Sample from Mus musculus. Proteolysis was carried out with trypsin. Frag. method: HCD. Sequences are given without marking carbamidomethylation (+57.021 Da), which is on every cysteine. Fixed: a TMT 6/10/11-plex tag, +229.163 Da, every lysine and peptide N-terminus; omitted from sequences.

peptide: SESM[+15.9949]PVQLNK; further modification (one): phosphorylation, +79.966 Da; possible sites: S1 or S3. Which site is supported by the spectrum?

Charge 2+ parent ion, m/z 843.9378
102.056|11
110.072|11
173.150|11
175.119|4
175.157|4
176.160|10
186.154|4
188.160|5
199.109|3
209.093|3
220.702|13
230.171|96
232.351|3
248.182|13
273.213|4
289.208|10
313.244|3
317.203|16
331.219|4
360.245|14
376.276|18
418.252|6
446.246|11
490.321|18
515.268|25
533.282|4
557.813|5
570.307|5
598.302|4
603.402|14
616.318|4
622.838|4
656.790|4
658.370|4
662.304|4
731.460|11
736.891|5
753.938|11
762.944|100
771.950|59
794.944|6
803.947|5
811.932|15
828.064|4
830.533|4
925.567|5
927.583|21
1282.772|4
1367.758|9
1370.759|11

The site is S3, that is, SES[+79.9663]M[+15.9949]PVQLNK. ion(s): b1 at 317.203 and b2 at 446.246 | fits: S3 | does not fit: S1.

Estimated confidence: firm
Peak assignments:
immonium E 102.06
whole tag 230.17
a1 289.21
b1 317.20
y1 376.28
a2 418.25
b2 446.25
y2 490.32
b3-H3PO4 515.27
y3 603.40
b4-H3PO4 662.30
y4 731.46
precursor-H3PO4(2+) 794.94
precursor-CH4SO(2+) 811.93
y5 830.53
y6 927.58